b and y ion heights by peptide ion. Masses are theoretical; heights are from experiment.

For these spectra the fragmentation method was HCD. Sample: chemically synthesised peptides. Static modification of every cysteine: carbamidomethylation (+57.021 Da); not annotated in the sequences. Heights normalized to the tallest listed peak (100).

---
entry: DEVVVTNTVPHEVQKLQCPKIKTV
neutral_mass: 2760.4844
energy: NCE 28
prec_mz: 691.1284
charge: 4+
MZ: [110.071, 118.086, 219.134, 245.077, 344.145, 347.229, 443.214, 542.282, 602.342, 707.061, 740.744, 773.767, 806.789, 839.812, 903.009, 952.543, 1003.067, 1060.088, 1110.612]
intensity: [4, 8, 14, 100, 68, 7, 24, 10, 12, 11, 59, 62, 35, 13, 88, 9, 8, 7, 18]
assignment: ["imm. H", "y1", "y2", "b2", "b3", "y3", "b4", "b5", "y15^3+", "y18^3+", "y19^3+", "y20^3+", "y21^3+", "y22^3+", "y15^2+", "y16^2+", "y17^2+", "y18^2+", "y19^2+"]

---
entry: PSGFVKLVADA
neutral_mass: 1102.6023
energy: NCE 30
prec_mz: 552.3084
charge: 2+
MZ: [185.092, 205.082, 242.114, 276.119, 308.676, 365.218, 375.187, 389.182, 414.753, 450.271, 488.250, 507.785, 616.366, 715.435, 729.429, 828.498, 862.503, 899.535, 919.525, 1006.557, 1014.562]
intensity: [100, 96, 30, 37, 2, 17, 11, 54, 23, 15, 59, 86, 62, 56, 35, 45, 9, 37, 58, 83, 9]
assignment: ["b2", "y2", "b3", "y3", "b6^2+", "b7^2+", "y4", "b4", "b8^2+", "b9^2+", "b5", "b10^2+", "y6", "y7", "b7", "b8", "y8", "b9", "y9", "y10", "b10"]

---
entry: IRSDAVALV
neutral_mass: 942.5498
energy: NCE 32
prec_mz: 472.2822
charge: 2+
MZ: [118.086, 231.170, 270.192, 272.148, 302.207, 321.682, 357.201, 472.251, 543.289, 642.357, 713.394, 826.478]
intensity: [12, 13, 1, 1, 1, 1, 1, 10, 19, 38, 100, 17]
assignment: ["y1", "y2", "b2", "b5^2+", "y3", "b6^2+", "b7^2+", "b4", "b5", "b6", "b7", "b8"]

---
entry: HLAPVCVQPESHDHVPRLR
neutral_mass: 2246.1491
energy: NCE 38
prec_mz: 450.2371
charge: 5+
MZ: [175.119, 210.124, 251.150, 259.658, 271.182, 288.203, 320.716, 322.187, 343.862, 372.872, 389.246, 419.240, 446.759, 448.237, 515.289, 518.309, 541.357, 558.805, 610.313, 640.425, 671.852, 777.484, 892.511]
intensity: [27, 1, 72, 1, 9, 6, 5, 100, 4, 5, 50, 17, 11, 8, 12, 31, 32, 32, 1, 7, 30, 19, 3]
assignment: ["y1", "b4^2+", "b2", "b5^2+", "y4^2+", "y2", "y5^2+", "b3", "y8^3+", "y9^3+", "y6^2+", "b4", "y7^2+", "y11^3+", "y8^2+", "b5", "y4", "y9^2+", "y15^3+", "y5", "y11^2+", "y6", "y7"]

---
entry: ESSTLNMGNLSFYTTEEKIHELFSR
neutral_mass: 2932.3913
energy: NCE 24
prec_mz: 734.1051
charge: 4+
MZ: [175.119, 217.082, 304.114, 394.706, 405.162, 409.219, 497.260, 515.296, 518.246, 522.303, 551.614, 579.817, 600.637, 629.648, 632.289, 644.338, 651.346, 667.342, 694.862, 705.357, 724.364, 745.386, 763.329, 768.044, 788.405, 806.058, 826.918, 842.400, 843.753, 877.435, 900.452, 906.446, 934.393, 943.968, 1000.510, 1047.478, 1057.531, 1086.042, 1151.562, 1208.584]
intensity: [2, 12, 3, 2, 5, 2, 4, 2, 8, 3, 10, 3, 11, 13, 6, 8, 5, 12, 14, 8, 82, 30, 5, 57, 4, 100, 39, 2, 36, 8, 35, 15, 5, 56, 14, 2, 9, 37, 9, 5]
assignment: ["y1", "b2", "b3", "y6^2+", "b4", "y3", "y12^3+", "y8^2+", "b5", "y4", "y13^3+", "y9^2+", "y14^3+", "y15^3+", "b6", "y10^2+", "y5", "y16^3+", "y11^2+", "y17^3+", "y18^3+", "y12^2+", "b7", "y19^3+", "y6", "y20^3+", "y13^2+", "b22^3+", "y21^3+", "y22^3+", "y14^2+", "y23^3+", "b9", "y15^2+", "y16^2+", "b10", "y17^2+", "y18^2+", "y19^2+", "y20^2+"]

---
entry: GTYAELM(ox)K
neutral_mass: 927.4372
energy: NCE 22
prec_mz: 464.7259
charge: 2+
MZ: [147.113, 159.076, 294.148, 322.140, 385.691, 393.177, 407.232, 436.215, 522.219, 536.275, 607.312, 635.304, 770.375, 782.339]
intensity: [7, 38, 8, 9, 100, 7, 14, 7, 1, 36, 77, 1, 90, 2]
assignment: ["y1", "b2", "y2", "b3", "y6^2+", "b4", "y3", "y7^2+", "b5", "y4", "y5", "b6", "y6", "b7"]

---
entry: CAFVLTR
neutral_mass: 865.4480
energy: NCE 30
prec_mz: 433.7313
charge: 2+
MZ: [175.119, 232.075, 244.663, 276.167, 379.143, 389.251, 478.212, 488.319, 635.388, 706.425]
intensity: [10, 34, 1, 9, 21, 34, 1, 43, 100, 23]
assignment: ["y1", "b2", "y4^2+", "y2", "b3", "y3", "b4", "y4", "y5", "y6"]

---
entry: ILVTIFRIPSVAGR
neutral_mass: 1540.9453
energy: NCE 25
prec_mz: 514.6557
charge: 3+
MZ: [175.119, 227.175, 232.140, 293.669, 303.178, 326.244, 402.246, 422.276, 427.292, 428.262, 478.818, 489.278, 501.796, 540.376, 558.338, 586.331, 608.862, 658.396, 699.415, 714.938, 843.545, 956.629]
intensity: [1, 22, 1, 2, 1, 3, 1, 1, 1, 1, 1, 1, 11, 1, 11, 4, 49, 100, 1, 16, 1, 1]
assignment: ["y1", "b2", "y2", "y6^2+", "y3", "b3", "y4", "b7^2+", "b4", "y8^2+", "b8^2+", "y5", "y9^2+", "b5", "y10^2+", "y6", "y11^2+", "y12^2+", "y7", "y13^2+", "b7", "b8"]

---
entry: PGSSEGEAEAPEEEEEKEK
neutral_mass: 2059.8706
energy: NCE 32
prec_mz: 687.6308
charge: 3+
MZ: [147.113, 155.081, 242.114, 276.155, 329.146, 396.193, 404.250, 458.188, 460.714, 515.210, 525.235, 533.293, 573.762, 609.280, 644.252, 662.336, 673.802, 709.320, 715.289, 773.841, 791.378, 802.352, 844.332, 866.873, 910.389, 915.369, 920.421, 953.905, 957.890, 982.416, 1049.463, 1141.464, 1146.516, 1217.553, 1270.507, 1346.596, 1417.633]
intensity: [5, 8, 6, 4, 3, 1, 6, 15, 3, 3, 1, 8, 100, 21, 28, 8, 2, 3, 28, 1, 12, 8, 43, 3, 3, 29, 19, 4, 1, 11, 13, 2, 55, 9, 1, 2, 1]
assignment: ["y1", "b2", "b3", "y2", "b4", "y6^2+", "y3", "b5", "y7^2+", "b6", "y8^2+", "y4", "y9^2+", "y10^2+", "b7", "y5", "y11^2+", "y12^2+", "b8", "y13^2+", "y6", "y14^2+", "b9", "y15^2+", "y16^2+", "b10", "y7", "y17^2+", "b18^2+", "y18^2+", "y8", "b12", "y9", "y10", "b13", "y11", "y12"]

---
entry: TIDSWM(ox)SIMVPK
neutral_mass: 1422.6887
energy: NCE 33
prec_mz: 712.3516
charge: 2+
MZ: [147.113, 215.139, 244.166, 330.166, 343.234, 474.274, 587.359, 674.391, 821.426, 1007.505, 1094.537, 1209.564]
intensity: [23, 33, 100, 10, 13, 8, 4, 12, 14, 8, 8, 20]
assignment: ["y1", "b2", "y2", "b3", "y3", "y4", "y5", "y6", "y7", "y8", "y9", "y10"]

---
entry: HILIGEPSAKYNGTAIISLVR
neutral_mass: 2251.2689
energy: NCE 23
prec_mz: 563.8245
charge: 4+
MZ: [175.119, 251.150, 274.187, 294.197, 332.195, 350.739, 364.234, 387.271, 474.303, 477.318, 530.638, 534.340, 587.388, 622.676, 663.382, 690.867, 700.472, 705.744, 741.391, 746.928, 771.509, 776.910, 795.454, 833.452, 918.504]
intensity: [6, 18, 12, 18, 6, 9, 6, 16, 100, 15, 17, 7, 99, 6, 45, 7, 20, 2, 11, 3, 12, 70, 13, 29, 8]
assignment: ["y1", "b2", "y2", "y5^2+", "b6^2+", "y6^2+", "b3", "y3", "y4", "b4", "y15^3+", "b5", "y5", "b18^3+", "b6", "b13^2+", "y6", "y20^3+", "b14^2+", "y14^2+", "y7", "b15^2+", "y15^2+", "b16^2+", "b9"]

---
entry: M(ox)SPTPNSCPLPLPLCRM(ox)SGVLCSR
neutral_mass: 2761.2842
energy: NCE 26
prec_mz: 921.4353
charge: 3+
MZ: [235.075, 332.127, 433.175, 726.349, 778.388, 831.418, 936.486, 1016.502, 1060.018, 1117.039, 1165.565, 1216.089, 1264.616]
intensity: [37, 4, 43, 28, 25, 42, 85, 21, 27, 8, 100, 13, 34]
assignment: ["b2", "b3", "b4", "y12^2+", "y7", "y14^2+", "y16^2+", "y17^2+", "y18^2+", "y19^2+", "y20^2+", "y21^2+", "y22^2+"]

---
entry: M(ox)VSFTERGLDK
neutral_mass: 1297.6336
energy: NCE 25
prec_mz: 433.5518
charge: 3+
MZ: [147.113, 247.111, 262.140, 294.677, 334.143, 359.198, 409.722, 432.245, 483.256, 519.258, 526.772, 576.306, 588.346, 717.389, 818.437]
intensity: [37, 21, 9, 4, 6, 12, 32, 4, 21, 2, 100, 12, 3, 3, 9]
assignment: ["y1", "b2", "y2", "y5^2+", "b3", "y6^2+", "y7^2+", "y4", "y8^2+", "b9^2+", "y9^2+", "y10^2+", "y5", "y6", "y7"]

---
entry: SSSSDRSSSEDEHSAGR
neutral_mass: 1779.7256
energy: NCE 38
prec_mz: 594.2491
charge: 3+
MZ: [175.071, 175.119, 232.140, 264.138, 303.178, 328.659, 390.210, 527.268, 656.311, 760.322, 771.338, 803.814, 803.838, 847.354, 1125.429, 1254.472]
intensity: [16, 34, 7, 42, 14, 9, 100, 36, 13, 10, 12, 59, 59, 14, 44, 11]
assignment: ["b2", "y1", "y2", "y5^2+", "y3", "y6^2+", "y4", "y5", "y6", "y14^2+", "y7", "b16^2+", "y15^2+", "y16^2+", "b11", "b12"]